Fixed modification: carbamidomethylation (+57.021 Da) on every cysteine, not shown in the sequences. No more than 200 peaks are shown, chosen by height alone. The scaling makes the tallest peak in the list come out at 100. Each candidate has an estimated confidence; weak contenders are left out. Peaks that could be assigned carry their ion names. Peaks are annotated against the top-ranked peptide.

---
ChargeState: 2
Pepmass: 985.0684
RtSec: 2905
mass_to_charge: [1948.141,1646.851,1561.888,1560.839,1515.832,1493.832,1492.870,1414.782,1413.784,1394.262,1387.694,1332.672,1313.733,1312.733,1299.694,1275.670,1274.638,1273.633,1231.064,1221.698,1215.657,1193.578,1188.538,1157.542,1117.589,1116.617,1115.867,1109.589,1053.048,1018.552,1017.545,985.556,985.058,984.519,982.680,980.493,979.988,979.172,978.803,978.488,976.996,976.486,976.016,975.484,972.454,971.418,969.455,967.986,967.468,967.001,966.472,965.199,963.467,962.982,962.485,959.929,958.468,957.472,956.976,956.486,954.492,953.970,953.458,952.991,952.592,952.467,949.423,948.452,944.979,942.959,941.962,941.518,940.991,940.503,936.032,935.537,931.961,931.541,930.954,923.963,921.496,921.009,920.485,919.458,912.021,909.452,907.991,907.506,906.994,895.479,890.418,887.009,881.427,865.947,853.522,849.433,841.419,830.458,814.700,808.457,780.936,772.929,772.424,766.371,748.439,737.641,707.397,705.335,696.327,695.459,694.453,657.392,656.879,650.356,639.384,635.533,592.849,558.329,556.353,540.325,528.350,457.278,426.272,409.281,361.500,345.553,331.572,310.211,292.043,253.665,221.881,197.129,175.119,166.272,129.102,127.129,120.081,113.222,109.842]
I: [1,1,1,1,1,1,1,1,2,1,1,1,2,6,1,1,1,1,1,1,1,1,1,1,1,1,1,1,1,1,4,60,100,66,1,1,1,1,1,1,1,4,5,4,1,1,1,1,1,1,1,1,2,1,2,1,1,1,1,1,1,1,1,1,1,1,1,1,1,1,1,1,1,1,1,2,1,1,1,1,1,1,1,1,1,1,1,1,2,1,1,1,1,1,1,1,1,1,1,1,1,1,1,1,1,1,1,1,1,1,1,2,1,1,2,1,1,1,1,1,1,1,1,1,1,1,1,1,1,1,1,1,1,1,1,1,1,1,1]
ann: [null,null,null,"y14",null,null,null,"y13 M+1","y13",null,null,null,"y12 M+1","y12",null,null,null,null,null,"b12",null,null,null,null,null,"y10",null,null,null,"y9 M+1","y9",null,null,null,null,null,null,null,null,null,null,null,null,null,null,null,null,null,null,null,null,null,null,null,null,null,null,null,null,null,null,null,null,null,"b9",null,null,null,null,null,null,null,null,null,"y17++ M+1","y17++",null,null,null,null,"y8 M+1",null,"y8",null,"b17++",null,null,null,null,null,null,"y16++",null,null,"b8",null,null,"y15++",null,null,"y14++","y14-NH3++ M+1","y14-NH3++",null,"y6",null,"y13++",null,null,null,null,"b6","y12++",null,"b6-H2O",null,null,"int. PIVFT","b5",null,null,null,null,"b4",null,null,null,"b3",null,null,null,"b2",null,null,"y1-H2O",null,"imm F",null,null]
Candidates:
* VPIVFTPVVPGDVQARFK, high
Mods: none | Formula: C94H149N23O23 | Mass error: +1.3 ppm | Intensity explained: 11% | Bond coverage: 11 of 17 | Neutral mass: 1968.122 Da | Order not fixed by the main ion series: P7-V8, G11-D12, V13-F17

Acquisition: Recorded for this sample: run type: standard. Tandem mass spectra were obtained by HCD. The peptides are synthetic standards.